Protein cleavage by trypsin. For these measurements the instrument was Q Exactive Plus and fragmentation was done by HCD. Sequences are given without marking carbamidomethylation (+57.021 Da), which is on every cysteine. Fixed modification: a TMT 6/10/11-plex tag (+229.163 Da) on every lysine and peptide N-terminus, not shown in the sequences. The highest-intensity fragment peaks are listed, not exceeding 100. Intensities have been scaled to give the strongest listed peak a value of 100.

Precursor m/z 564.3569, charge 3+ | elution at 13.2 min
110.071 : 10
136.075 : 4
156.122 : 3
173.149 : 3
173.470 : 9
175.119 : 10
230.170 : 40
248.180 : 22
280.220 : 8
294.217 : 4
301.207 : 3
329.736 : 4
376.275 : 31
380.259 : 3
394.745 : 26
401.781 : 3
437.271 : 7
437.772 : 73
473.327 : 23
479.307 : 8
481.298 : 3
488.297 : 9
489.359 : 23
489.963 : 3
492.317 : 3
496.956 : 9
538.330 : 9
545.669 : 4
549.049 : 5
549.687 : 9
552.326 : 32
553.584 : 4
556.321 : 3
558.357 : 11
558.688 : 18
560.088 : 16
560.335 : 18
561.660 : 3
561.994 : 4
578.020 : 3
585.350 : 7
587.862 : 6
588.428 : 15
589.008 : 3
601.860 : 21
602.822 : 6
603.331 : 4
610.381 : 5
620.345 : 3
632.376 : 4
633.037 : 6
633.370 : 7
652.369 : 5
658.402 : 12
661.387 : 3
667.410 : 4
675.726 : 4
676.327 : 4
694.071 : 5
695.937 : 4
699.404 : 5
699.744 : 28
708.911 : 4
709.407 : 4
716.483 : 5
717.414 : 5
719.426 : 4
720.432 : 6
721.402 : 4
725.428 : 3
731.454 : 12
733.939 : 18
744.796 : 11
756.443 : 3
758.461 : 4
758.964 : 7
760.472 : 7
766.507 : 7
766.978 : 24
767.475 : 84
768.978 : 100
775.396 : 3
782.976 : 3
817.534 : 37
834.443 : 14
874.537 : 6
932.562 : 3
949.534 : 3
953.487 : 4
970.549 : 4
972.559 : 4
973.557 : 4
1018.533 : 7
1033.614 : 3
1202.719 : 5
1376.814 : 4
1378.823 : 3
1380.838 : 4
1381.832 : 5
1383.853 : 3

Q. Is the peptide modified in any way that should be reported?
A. None to report.

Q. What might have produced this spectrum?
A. AKTDTQVLK (prob. 99%)

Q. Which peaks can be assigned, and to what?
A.
230.170	whole tag
301.207	b1
329.736	b2++
376.275	y1
380.259	b3++
437.772	b4++
488.297	b5++
489.359	y2
552.326	b6++
558.357	parent-H2O+++
558.688	parent-NH3+++
588.428	y3
601.860	b7++
658.402	b8++
695.937	y8++
716.483	y4
817.534	y5
874.537	b4
932.562	y6
1033.614	y7
1202.719	b7

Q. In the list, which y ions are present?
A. y1, y2, y3, y4, y5, y6, y7 and y8.

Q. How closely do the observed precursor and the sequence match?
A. We calculate m/z 564.3605, so the error is -6.4 ppm.